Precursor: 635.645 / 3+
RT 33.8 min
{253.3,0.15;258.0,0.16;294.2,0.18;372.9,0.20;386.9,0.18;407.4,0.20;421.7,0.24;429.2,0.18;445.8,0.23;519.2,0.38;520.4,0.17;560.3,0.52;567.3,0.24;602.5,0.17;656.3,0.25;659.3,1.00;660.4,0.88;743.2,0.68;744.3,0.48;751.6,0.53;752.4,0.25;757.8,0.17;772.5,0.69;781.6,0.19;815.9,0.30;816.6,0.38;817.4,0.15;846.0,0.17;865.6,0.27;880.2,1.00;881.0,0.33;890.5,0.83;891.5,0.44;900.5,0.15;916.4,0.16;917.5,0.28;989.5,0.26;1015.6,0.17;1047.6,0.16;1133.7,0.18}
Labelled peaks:
- 519.2: y4
- 656.3: y5
- 743.2: y6
- 890.5: y7
- 445.8: y7^2+
- 989.5: y8
- 1133.7: y10
- 567.3: y10^2+
- 560.3: b5
- 659.3: b6
- 772.5: b7
- 386.9: b7^2+
- 916.4: b9
- 1015.6: b10
- 751.6: b14^2+
- 815.9: b15^2+
- 880.2: b16^2+
- 429.2: b4-18
- 891.5: y7 isotope
Sequence: HGETIVLSGVFSHDEQK with a sodium ion in place of a proton (+21.982 Da) (unlocalised)
Chance of being right: 90%
Not ruled out: none close

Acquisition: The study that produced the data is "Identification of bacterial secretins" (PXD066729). The study identifies the proteins forming slime-secreting nozzle structures in gliding myxobacteria and cyanobacteria. Nozzle-enriched fractions from cell envelopes of Myxococcus xanthus and several filamentous cyanobacteria were purified by density gradients and analysed by mass spectrometry to identify PilQ/GspD family secretins. Sample conditions: organism: Myxococcus xanthus; strain: DK1622; material: cell envelope. Proteins were proteolysed with trypsin. Mass spectrometer LTQ Orbitrap Elite, fragmentation CID. The fragment scans are low resolution (about ±0.5 m/z).